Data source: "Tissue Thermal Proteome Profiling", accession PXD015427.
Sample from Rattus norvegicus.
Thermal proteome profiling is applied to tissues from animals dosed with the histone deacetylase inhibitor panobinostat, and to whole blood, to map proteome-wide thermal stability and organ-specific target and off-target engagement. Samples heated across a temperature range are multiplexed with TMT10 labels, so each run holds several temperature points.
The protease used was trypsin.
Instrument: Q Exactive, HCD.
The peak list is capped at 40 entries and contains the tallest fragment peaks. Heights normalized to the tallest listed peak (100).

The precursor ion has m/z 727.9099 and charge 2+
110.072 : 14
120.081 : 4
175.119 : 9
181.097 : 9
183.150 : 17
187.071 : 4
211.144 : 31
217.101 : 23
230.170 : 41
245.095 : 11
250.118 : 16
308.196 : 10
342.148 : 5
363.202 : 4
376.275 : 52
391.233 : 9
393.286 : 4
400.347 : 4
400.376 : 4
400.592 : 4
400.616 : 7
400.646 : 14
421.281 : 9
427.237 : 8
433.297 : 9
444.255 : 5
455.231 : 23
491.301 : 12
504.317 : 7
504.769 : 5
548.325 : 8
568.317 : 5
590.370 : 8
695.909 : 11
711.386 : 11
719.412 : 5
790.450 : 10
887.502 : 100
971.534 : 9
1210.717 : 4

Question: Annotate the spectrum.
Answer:
* 181.097 = b2-CH4SO
* 183.150 = internal-PL-CO
* 211.144 = internal-PL
* 217.101 = a2
* 230.170 = tag ion
* 245.095 = b2
* 308.196 = internal-PPL
* 342.148 = b3
* 376.275 = y1
* 391.233 = b4-CH4SO
* 421.281 = internal-PPLI
* 427.237 = a4
* 444.255 = y6++
* 455.231 = b4
* 491.301 = y2
* 504.317 = b5-CH4SO
* 568.317 = b5
* 590.370 = y3
* 695.909 = precursor-CH4SO++
* 719.412 = y4
* 790.450 = y5
* 887.502 = y6
* 1210.717 = y9

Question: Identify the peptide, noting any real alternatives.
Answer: M(ox)PPLIPAEVDK(tmt)
Confidence: high
Other candidates: MP(ox)PLIPAEVDK(tmt) - very low
These differ only in where the modification sits.

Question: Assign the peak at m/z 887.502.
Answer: Ion y6 is the peak at m/z 887.502: the last 6 residues (PAEVDK), charge 1+.

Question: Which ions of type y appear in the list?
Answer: y1, y2, y3, y4, y5, y6 and y9.